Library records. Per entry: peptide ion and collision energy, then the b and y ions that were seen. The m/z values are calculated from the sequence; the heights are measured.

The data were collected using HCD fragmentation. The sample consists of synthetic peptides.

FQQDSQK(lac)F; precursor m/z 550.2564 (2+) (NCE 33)
166.086 -> I=999 (y1)
276.134 -> I=892 (b2)
366.202 -> I=733 (y2)
404.193 -> I=294 (b3)
519.220 -> I=391 (b4)
606.252 -> I=247 (b5)
734.310 -> I=296 (b6)

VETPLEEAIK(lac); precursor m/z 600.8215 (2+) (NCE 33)
219.134 -> I=139 (y1)
229.118 -> I=999 (b2)
330.166 -> I=202 (b3)
436.242 -> I=384 (y7^2+)
532.298 -> I=111 (y4)
661.340 -> I=128 (y5)
774.424 -> I=240 (y6)
871.477 -> I=801 (y7)
972.525 -> I=438 (y8)
1101.567 -> I=139 (y9)

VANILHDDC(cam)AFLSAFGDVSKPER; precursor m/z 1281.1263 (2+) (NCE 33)
171.113 -> I=174 (b2)
175.119 -> I=395 (y1)
285.156 -> I=999 (b3)
398.240 -> I=611 (b4)
401.214 -> I=568 (y3)
511.324 -> I=104 (b5)
529.309 -> I=169 (y4)
616.341 -> I=223 (y5)
648.383 -> I=229 (b6)
715.410 -> I=942 (y6)
763.410 -> I=194 (b7)
878.437 -> I=181 (b8)
887.458 -> I=319 (y8)
1025.968 -> I=504 (y18^2+)
1034.526 -> I=356 (y9)
1038.467 -> I=197 (b9)
1105.564 -> I=320 (y10)
1109.504 -> I=159 (b10)
1139.052 -> I=136 (y20^2+)
1192.596 -> I=740 (y11)
1256.573 -> I=182 (b11)
1305.680 -> I=423 (y12)
1452.748 -> I=398 (y13)
1523.785 -> I=195 (y14)
1683.816 -> I=349 (y15)
1798.843 -> I=270 (y16)
1913.870 -> I=475 (y17)

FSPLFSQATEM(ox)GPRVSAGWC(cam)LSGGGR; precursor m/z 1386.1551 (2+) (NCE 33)
175.119 -> I=239 (y1)
332.160 -> I=999 (b3)
445.245 -> I=468 (b4)
592.313 -> I=574 (b5)
878.441 -> I=443 (b8)
1213.567 -> I=293 (b22^2+)

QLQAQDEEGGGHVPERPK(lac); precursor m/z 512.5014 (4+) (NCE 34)
110.071 -> I=522 (y1^2+)
242.150 -> I=393 (b2)
349.695 -> I=77 (y5^2+)
350.189 -> I=61 (y9^3+)
370.208 -> I=760 (b3)
441.246 -> I=559 (b4)
553.291 -> I=445 (y10^2+)
569.304 -> I=116 (b5)
617.812 -> I=160 (y11^2+)
682.334 -> I=283 (y12^2+)
684.331 -> I=602 (b6)
698.383 -> I=999 (y5)
739.847 -> I=470 (y13^2+)
797.452 -> I=145 (y6)
839.395 -> I=306 (y15^2+)

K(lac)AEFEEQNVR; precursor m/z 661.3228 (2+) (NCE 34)
175.119 -> I=273 (y1)
272.160 -> I=412 (b2)
274.187 -> I=55 (y2)
388.230 -> I=76 (y3)
401.203 -> I=481 (b3)
516.289 -> I=158 (y4)
548.271 -> I=18 (b4)
645.331 -> I=299 (y5)
774.374 -> I=424 (y6)
921.442 -> I=687 (y7)
1050.485 -> I=999 (y8)
1121.522 -> I=613 (y9)

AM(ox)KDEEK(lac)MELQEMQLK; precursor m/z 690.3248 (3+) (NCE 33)
147.113 -> I=860 (y1)
219.080 -> I=362 (b2)
260.197 -> I=407 (y2)
388.255 -> I=252 (y3)
460.705 -> I=483 (b7^2+)
462.202 -> I=161 (b4)
519.296 -> I=549 (y4)
590.747 -> I=169 (b9^2+)
591.244 -> I=304 (b5)
648.339 -> I=654 (y5)
720.287 -> I=186 (b6)
776.397 -> I=999 (y6)
889.481 -> I=684 (y7)
920.403 -> I=485 (b7)
1018.524 -> I=561 (y8)
1051.443 -> I=230 (b8)
1149.564 -> I=361 (y9)
1180.486 -> I=206 (b9)

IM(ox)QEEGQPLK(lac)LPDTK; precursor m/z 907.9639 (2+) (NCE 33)
147.113 -> I=76 (y1)
248.160 -> I=367 (y2)
261.127 -> I=324 (b2)
363.187 -> I=64 (y3)
389.185 -> I=107 (b3)
460.240 -> I=999 (y4)
518.228 -> I=79 (b4)
556.322 -> I=19 (y9^2+)
573.324 -> I=353 (y5)
647.271 -> I=50 (b5)
704.292 -> I=18 (b6)
773.440 -> I=122 (y6)
784.387 -> I=25 (b13^2+)
832.351 -> I=48 (b7)
886.524 -> I=12 (y7)
983.577 -> I=525 (y8)
1111.636 -> I=13 (y9)
1168.657 -> I=122 (y10)
1242.604 -> I=26 (b10)
1297.700 -> I=85 (y11)
1426.742 -> I=43 (y12)
1554.801 -> I=25 (y13)